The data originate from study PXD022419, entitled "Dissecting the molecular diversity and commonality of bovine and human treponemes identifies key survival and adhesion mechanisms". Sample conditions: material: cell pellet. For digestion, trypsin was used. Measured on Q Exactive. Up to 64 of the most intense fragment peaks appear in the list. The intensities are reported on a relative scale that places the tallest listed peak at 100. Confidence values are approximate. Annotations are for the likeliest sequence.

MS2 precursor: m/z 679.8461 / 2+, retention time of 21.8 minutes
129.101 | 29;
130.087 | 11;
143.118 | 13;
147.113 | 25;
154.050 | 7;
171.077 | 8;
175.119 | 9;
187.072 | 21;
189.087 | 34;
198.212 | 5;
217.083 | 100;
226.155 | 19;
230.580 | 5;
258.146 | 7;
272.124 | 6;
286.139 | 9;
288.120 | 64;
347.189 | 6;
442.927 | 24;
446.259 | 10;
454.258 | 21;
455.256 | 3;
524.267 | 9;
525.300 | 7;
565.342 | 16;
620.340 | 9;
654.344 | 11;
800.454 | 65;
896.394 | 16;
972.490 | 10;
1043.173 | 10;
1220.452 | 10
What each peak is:
- y1-H2O, 129.101
- y1-NH3, 130.087
- y1, 147.113
- a2, 189.087
- b2, 217.083
- PK internal, 226.155
- y2-H2O, 258.146
- VGD internal, 272.124
- b3, 288.120
- y3, 347.189
- y4, 446.259
- PKEVA internal, 525.300
- PKEVAE internal, 654.344
- y7, 800.454
- b9-NH3, 896.394
- y9, 972.490
Sequence: SEAVGDPKEVAEK
Probability: 99%
Chemical formula: C57H95N15O23; Error: +3.8 ppm; Intensity explained: 70%; Cleavages seen: 7 of 12; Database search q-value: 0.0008; Protein: Arginine--tRNA ligase (argS, A0AAE6IVN8); Residues the ladder does not order: S1-E2, G5-D6, P7-E9, A11-E12